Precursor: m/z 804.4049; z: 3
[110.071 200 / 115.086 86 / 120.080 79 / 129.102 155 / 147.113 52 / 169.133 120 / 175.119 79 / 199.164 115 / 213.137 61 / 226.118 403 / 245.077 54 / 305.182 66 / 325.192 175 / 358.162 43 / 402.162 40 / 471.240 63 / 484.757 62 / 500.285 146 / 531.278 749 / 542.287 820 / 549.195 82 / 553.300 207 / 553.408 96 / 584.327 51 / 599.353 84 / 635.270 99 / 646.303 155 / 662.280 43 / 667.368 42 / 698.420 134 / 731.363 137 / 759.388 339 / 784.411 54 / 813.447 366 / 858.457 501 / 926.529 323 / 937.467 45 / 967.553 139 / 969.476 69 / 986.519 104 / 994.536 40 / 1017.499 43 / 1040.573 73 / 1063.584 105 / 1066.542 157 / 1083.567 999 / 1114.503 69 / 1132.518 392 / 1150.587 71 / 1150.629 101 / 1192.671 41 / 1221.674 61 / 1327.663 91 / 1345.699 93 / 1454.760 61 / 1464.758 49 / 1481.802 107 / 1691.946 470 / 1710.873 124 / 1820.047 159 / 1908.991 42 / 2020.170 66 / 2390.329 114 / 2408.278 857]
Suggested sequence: LLDELM[+15.9949]ASQDPVPQVLDPESAK
Assignment confidence: almost certain
Alternative assignments: none in contention
Formula: C104H171N25O38S; Calculated mass: 2410.1938 Da; Precursor mass error: -0.4 ppm; Intensity explained: 52%; Backbone bonds with an ion: 13 of 21; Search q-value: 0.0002
Fragment ions: [(147.11, "y1"), (305.18, "y3"), (531.28, "y5"), (646.30, "y6"), (759.39, "y7"), (858.46, "y8"), (986.52, "y9"), (1083.57, "y10"), (542.29, "y10^2+"), (471.24, "b4"), (584.33, "b5"), (731.36, "b6"), (1017.50, "b9"), (1132.52, "b10"), (129.10, "y1-H2O"), (484.76, "y9-H2O^2+"), (1066.54, "y10-NH3"), (667.37, "b6-CH4SO"), (1114.50, "b10-H2O"), (226.12, "internal-PQ"), (245.08, "internal-DE"), (358.16, "internal-LDE"), (402.16, "internal-ASQD"), (553.30, "internal-PQVLD")]

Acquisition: Proteins were cut into peptides with trypsin.